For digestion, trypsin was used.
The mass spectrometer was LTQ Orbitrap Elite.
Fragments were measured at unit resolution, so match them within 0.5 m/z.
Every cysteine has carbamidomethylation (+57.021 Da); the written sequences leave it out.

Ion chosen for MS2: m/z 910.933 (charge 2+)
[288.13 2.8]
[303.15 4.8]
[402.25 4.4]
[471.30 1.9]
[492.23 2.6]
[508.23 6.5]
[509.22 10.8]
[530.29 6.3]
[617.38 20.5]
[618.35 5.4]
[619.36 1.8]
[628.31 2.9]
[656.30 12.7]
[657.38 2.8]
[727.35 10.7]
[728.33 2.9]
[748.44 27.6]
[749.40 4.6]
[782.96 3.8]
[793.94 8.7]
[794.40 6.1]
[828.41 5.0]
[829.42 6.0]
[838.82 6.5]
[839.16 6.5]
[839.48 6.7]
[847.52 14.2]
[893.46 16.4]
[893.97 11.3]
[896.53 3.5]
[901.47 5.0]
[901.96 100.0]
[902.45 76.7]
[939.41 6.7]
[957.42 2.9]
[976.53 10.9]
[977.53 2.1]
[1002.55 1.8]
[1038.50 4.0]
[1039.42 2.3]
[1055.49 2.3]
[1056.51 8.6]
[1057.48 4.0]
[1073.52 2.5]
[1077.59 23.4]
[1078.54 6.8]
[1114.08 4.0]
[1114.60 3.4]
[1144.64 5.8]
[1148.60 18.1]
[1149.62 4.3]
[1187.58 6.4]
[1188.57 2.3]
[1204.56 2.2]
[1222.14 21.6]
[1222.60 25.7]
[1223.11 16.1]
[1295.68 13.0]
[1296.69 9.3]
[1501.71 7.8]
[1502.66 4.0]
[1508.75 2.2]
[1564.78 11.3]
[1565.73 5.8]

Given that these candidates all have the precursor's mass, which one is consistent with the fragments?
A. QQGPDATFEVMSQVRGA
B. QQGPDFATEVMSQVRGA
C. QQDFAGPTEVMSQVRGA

It is B, QQGPDFATEVMSQVRGA. b and y ions with a match: 12 for A, 14 for B and 12 for C.

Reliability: almost certain
Peak assignments:
- 901.96: p-H2O++
- 748.44: y7
- 1077.59: y10
- 617.38: y6
- 1148.60: y11
- 847.52: y8
- 1295.68: y12
- 656.30: b6-NH3
- 1564.78: y15
- 976.53: y9
- 509.22: b5-NH3
- 727.35: b7-NH3
- 1296.69: y12 M+1
- 1056.51: b10-NH3
- 1501.71: b14-NH3
- 1078.54: y10 M+1
- 508.23: b5-H2O
- 1187.58: b11-NH3
- 530.29: y5
- 1565.73: y15 M+1
- 618.35: y6 M+1
- 828.41: b8-NH3
- 303.15: y3
- 749.40: y7 M+1
- 402.25: y4
- 1149.62: y11 M+1
- 1057.48: b10-NH3 M+1
- 1502.66: b14-NH3 M+1
- 782.96: y15++
- 957.42: b9-NH3
- 728.33: b7-NH3 M+1
- 657.38: b6-NH3 M+1
- 1073.52: b10
- 1188.57: b11-NH3 M+1
- 1055.49: b10-H2O
- 1204.56: b11
- 977.53: y9 M+1